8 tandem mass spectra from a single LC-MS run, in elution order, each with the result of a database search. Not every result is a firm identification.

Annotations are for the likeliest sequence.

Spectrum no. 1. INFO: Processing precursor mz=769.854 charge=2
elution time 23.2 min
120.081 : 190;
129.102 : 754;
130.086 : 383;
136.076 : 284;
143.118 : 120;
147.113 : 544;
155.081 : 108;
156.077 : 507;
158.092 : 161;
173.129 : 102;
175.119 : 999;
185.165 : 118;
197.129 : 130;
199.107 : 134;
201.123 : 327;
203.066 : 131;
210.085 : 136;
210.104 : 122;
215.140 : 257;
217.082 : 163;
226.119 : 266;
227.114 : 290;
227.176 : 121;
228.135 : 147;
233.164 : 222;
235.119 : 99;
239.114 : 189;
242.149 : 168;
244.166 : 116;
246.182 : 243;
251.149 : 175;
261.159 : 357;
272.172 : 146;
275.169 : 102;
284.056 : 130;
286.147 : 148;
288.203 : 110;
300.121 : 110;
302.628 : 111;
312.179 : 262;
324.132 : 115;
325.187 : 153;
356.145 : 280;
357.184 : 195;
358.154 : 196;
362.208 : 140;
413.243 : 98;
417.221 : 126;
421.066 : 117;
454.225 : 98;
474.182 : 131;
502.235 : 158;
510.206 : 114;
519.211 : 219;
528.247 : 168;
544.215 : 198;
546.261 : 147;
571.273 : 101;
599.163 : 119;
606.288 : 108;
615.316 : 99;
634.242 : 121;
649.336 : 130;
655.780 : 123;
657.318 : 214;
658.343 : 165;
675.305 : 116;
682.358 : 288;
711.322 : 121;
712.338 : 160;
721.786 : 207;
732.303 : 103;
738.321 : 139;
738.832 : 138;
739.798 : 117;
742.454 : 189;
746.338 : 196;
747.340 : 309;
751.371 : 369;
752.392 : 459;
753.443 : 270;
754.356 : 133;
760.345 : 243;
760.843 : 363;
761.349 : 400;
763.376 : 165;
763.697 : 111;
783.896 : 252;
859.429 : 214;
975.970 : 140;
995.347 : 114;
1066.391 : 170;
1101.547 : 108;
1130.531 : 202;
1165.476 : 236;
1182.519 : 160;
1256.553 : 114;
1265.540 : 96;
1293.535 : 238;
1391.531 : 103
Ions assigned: 129.102 is y1-18, 130.086 is y1-17, 147.113 is y1, 201.123 is a2, 246.182 is y2, 357.184 is b3, 712.338 is y12^2, 760.843 is precursor-18^2, 761.349 is precursor-17^2, 995.347 is b8, 1066.391 is b9, 1165.476 is b10, 1182.519 is y10, 1293.535 is b11
Interpretation: DIQENDEEAVQVK + a sodium ion in place of a proton (+21.982 Da) (site open) (prob. 90%)

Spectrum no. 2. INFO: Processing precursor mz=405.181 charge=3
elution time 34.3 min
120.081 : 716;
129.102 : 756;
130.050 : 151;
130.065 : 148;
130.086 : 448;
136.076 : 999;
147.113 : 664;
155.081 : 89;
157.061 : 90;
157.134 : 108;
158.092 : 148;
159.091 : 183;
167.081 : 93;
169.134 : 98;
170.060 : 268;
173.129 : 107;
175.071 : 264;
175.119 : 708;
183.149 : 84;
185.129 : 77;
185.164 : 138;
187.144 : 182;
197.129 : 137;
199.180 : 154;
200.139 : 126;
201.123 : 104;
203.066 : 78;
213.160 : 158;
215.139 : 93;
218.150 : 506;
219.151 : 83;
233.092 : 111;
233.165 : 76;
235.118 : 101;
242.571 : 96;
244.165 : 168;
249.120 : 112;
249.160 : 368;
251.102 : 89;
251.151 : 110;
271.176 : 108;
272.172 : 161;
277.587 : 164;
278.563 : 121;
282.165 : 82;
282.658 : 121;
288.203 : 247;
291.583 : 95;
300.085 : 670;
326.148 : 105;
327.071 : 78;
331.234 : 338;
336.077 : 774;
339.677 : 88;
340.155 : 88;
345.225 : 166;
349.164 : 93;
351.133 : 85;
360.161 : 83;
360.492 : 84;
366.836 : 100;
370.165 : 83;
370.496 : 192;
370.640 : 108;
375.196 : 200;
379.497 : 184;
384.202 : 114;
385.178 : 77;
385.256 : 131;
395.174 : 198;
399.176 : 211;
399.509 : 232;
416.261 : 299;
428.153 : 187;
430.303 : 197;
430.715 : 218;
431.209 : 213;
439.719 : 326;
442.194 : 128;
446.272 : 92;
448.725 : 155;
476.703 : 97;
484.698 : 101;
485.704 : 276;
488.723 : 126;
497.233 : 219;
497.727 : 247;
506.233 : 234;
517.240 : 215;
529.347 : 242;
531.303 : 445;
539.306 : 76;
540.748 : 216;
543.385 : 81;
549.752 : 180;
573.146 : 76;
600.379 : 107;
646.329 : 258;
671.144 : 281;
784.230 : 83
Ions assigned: 129.102 is y1-18, 130.086 is y1-17, 147.113 is y1, 175.071 is a2, 200.139 is y2-18, 201.123 is y2-17, 203.066 is b2, 218.150 is y2, 300.085 is b3-18, 331.234 is y3, 366.836 is y10^3, 399.176 is precursor-18^3, 399.509 is precursor-17^3, 430.303 is y4, 439.719 is y8-18^2, 448.725 is y8^2, 497.233 is y9-18^2, 497.727 is y9-17^2, 506.233 is y9^2, 540.748 is y10-18^2, 543.385 is y5, 549.752 is y10^2, 671.144 is b6, 784.230 is b7
Interpretation: DSDEADLVLAK with a calcium ion in place of two protons (+37.947 Da) (unlocalised) (prob. 90%)

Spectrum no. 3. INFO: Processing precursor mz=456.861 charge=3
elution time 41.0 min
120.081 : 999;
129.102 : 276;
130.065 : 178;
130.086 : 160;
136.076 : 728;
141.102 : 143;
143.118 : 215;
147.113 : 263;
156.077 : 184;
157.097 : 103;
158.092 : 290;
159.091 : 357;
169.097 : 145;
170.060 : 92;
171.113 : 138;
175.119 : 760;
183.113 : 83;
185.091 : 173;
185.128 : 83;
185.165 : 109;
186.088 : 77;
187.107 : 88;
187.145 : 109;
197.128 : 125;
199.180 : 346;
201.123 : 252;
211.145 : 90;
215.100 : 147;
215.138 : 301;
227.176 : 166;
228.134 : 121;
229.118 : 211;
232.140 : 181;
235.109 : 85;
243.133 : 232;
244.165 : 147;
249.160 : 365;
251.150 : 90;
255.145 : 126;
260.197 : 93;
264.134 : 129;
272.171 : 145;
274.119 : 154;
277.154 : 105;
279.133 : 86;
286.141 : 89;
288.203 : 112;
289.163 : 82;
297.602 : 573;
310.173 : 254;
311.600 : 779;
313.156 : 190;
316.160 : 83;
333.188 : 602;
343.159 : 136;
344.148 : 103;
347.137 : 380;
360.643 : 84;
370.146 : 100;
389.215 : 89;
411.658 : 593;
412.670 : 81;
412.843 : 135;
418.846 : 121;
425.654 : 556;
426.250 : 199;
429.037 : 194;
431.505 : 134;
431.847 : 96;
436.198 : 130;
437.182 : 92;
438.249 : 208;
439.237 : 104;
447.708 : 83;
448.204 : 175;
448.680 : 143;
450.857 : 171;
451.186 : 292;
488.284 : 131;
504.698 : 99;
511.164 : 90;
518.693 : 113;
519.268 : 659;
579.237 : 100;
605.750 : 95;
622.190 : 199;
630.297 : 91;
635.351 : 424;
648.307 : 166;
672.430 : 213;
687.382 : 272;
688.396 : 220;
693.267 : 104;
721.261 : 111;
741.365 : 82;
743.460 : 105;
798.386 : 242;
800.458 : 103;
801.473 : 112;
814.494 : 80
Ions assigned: 158.092 is y1-17, 159.091 is imm(W), 175.119 is y1, 232.140 is y2, 316.160 is y3-17, 333.188 is y3, 418.846 is y10^3, 448.680 is y7-18^2, 450.857 is precursor-18^3, 451.186 is precursor-17^3, 519.268 is y4, 579.237 is y9^2, 622.190 is b5, 630.297 is y5-18, 648.307 is y5, 693.267 is a6, 721.261 is b6
Interpretation: NPWGEVEWTGR with a calcium ion in place of two protons (+37.947 Da); the site is not settled (prob. 90%)

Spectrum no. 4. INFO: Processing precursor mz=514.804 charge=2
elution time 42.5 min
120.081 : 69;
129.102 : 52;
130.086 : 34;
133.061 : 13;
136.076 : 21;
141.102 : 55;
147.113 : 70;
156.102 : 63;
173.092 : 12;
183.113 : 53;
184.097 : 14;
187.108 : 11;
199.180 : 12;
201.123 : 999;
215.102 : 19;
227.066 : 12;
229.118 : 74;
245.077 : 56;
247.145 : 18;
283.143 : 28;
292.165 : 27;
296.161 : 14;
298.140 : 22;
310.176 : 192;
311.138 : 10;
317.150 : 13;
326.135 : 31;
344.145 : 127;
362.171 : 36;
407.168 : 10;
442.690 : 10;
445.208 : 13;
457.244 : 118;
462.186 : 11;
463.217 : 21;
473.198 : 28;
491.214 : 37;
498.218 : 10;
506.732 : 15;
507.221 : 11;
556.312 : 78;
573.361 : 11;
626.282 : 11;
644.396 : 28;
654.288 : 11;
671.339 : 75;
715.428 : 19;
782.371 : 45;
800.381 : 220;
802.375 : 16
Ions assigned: 129.102 is y1-18, 130.086 is y1-17, 147.113 is y1, 173.092 is a2, 296.161 is b3-18, 573.361 is y5, 644.396 is y6, 715.428 is y7
Interpretation: EALAAAELLK (prob. 85%)

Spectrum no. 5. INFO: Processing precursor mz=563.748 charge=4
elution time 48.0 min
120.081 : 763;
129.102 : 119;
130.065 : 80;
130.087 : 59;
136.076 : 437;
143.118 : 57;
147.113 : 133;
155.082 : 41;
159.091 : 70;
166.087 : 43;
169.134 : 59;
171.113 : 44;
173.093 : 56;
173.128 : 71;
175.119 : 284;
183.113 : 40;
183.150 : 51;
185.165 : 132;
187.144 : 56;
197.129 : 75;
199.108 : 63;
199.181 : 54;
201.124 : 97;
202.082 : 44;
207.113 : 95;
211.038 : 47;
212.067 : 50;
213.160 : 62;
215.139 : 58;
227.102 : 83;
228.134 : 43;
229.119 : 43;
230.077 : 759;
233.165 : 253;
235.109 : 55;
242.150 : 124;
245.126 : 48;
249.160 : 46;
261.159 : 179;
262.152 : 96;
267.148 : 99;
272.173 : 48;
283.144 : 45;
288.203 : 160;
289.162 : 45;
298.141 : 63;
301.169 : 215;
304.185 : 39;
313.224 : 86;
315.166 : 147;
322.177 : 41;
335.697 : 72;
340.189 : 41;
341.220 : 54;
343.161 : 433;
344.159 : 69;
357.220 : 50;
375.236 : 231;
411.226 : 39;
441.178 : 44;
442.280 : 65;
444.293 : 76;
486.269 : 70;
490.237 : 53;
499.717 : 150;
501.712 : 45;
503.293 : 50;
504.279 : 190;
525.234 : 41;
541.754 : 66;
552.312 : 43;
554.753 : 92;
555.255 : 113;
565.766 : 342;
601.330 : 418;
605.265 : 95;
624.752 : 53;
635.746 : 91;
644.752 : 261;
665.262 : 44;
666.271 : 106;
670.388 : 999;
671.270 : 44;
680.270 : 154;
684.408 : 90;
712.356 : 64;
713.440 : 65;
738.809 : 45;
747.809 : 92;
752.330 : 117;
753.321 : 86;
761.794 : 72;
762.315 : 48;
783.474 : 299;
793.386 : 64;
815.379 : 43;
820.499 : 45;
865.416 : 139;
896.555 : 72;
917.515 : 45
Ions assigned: 120.081 is imm(F), 136.076 is imm(Y), 175.119 is y1, 245.126 is y2-17, 262.152 is y2, 267.148 is a2, 301.169 is y5^2, 322.177 is internal PEI-18, 340.189 is internal PEI, 357.220 is y3-18, 375.236 is y3, 486.269 is y4-18, 504.279 is y4, 601.330 is y5, 624.752 is y10^2, 635.746 is b11-18^2, 644.752 is b11^2, 671.270 is b12-18^2, 680.270 is b12^2, 712.356 is y6-18, 761.794 is b13^2
Interpretation: FFDHSGTLVMDAYEPEISR, carrying a calcium ion in place of two protons (+37.947 Da) at an undetermined site (prob. 90%)

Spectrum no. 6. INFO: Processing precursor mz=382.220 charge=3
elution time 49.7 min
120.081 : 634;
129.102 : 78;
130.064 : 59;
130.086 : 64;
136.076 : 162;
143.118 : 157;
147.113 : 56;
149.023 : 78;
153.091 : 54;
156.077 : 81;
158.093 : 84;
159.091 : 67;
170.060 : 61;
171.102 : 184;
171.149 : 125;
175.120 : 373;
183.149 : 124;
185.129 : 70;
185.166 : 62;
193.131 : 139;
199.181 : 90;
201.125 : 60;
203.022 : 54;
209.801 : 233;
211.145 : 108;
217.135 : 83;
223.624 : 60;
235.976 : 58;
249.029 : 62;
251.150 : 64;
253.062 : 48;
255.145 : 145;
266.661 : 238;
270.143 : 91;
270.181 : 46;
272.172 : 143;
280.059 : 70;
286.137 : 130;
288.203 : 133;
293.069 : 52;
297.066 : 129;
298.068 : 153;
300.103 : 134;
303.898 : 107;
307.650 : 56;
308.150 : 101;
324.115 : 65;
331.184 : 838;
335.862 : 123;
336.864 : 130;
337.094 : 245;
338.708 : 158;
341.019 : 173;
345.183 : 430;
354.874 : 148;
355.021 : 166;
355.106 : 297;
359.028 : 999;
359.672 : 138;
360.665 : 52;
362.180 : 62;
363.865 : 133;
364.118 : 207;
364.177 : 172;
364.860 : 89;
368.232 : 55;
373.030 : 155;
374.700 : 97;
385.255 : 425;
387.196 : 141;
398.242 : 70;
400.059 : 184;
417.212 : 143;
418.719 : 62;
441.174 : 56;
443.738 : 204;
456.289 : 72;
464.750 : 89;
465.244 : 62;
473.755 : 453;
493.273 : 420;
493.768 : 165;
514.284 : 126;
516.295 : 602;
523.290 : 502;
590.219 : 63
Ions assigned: 158.093 is y1-17, 171.149 is a2, 175.120 is y1, 193.131 is y3^2, 288.203 is y2, 368.232 is y3-17, 385.255 is y3, 417.212 is y7^2, 456.289 is y4, 464.750 is y8-18^2, 465.244 is y8-17^2, 473.755 is y8^2, 514.284 is y9-18^2, 523.290 is y9^2
Interpretation: VVLPIEAPIR, carrying a calcium ion in place of two protons (+37.947 Da) at an undetermined site (prob. 90%)

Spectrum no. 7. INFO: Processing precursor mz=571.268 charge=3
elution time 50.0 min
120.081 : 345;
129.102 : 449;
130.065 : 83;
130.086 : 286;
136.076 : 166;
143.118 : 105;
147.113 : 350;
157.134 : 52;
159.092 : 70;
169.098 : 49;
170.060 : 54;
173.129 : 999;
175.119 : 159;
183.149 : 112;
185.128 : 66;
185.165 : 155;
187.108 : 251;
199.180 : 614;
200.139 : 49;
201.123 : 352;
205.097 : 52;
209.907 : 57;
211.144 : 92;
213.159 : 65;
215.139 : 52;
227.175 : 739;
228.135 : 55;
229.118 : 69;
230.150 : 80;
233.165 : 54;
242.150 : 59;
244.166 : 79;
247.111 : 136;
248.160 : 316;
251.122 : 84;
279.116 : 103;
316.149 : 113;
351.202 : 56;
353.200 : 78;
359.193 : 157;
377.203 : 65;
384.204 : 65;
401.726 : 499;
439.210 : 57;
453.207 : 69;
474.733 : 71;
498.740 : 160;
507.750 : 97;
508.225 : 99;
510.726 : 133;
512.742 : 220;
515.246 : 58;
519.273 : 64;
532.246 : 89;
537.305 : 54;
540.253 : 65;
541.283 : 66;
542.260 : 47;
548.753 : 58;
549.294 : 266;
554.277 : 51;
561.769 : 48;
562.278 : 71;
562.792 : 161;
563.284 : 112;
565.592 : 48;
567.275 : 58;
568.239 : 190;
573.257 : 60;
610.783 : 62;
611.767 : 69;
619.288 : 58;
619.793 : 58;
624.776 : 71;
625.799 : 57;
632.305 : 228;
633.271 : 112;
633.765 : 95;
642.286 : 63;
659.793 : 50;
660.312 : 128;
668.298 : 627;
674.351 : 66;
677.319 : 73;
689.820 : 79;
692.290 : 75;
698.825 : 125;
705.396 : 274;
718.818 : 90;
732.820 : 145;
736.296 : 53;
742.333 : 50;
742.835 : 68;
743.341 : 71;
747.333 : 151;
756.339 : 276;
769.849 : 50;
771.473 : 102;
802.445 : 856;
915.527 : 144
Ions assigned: 120.081 is imm(F), 129.102 is y1-18, 130.086 is y1-17, 147.113 is y1, 173.129 is a2, 201.123 is b2, 230.150 is y2-18, 248.160 is y2, 316.149 is b3, 359.193 is y3-18, 377.203 is y3, 565.592 is precursor-17^3, 633.271 is y11-18^2, 633.765 is y11-17^2, 642.286 is y11^2, 689.820 is y12-18^2, 698.825 is y12^2, 747.333 is y13-18^2, 756.339 is y13^2
Interpretation: SLDIQVPNFPADETK with a calcium ion in place of two protons (+37.947 Da); the site is not settled (prob. 40%)

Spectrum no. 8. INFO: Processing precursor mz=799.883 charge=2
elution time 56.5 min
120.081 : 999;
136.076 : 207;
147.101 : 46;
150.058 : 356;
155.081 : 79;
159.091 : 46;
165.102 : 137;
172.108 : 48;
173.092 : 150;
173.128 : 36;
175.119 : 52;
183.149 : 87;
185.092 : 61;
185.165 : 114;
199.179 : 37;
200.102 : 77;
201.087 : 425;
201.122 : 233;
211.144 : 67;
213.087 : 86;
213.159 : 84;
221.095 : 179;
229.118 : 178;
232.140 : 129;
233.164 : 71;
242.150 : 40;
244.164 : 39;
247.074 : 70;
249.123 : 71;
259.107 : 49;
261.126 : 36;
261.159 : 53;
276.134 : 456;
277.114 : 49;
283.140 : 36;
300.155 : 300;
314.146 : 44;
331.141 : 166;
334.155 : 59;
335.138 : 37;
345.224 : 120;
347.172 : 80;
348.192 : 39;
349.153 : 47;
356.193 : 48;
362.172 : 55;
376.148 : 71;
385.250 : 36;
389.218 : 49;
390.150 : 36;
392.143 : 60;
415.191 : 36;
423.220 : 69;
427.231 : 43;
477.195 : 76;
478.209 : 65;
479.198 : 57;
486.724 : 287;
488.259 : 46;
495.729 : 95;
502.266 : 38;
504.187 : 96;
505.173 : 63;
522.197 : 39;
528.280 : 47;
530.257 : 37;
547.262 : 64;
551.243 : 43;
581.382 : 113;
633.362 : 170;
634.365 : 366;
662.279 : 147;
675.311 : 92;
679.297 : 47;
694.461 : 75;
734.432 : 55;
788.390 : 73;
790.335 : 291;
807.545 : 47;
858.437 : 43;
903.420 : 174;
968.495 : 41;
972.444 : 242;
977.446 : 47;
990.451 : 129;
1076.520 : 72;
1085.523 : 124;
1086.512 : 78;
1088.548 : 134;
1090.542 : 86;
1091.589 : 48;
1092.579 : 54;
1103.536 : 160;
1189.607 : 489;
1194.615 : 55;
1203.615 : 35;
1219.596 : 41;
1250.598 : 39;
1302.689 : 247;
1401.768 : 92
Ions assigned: 120.081 is imm(F), 136.076 is imm(Y), 150.058 is y1, 185.092 is a2, 213.087 is b2, 221.095 is y2, 314.146 is internal GQQ, 331.141 is y3-18, 347.172 is internal FQA, 348.192 is internal SLF, 349.153 is y3, 362.172 is internal PYT, 376.148 is b3, 389.218 is internal LFQ, 415.191 is internal TGQQ, 427.231 is internal GQQI, 477.195 is b4, 478.209 is y4-18, 479.198 is y4-17, 662.279 is b6, 675.311 is internal PYTGQQ, 790.335 is b7, 903.420 is b8, 972.444 is b9-18, 990.451 is b9, 1085.523 is b10-18, 1086.512 is b10-17, 1103.536 is b10, 1250.598 is b11
Interpretation: DPYTGQQISLFQAM (prob. 99%)

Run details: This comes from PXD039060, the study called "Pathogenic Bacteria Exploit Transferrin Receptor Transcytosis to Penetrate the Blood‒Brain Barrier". The biological material was derived from Homo sapiens. Recorded for this sample: strain: HBMEC (human brain microvascular endothelial cells). The peptides result from digestion with trypsin. Note that the data were acquired on Q Exactive HF with HCD fragmentation.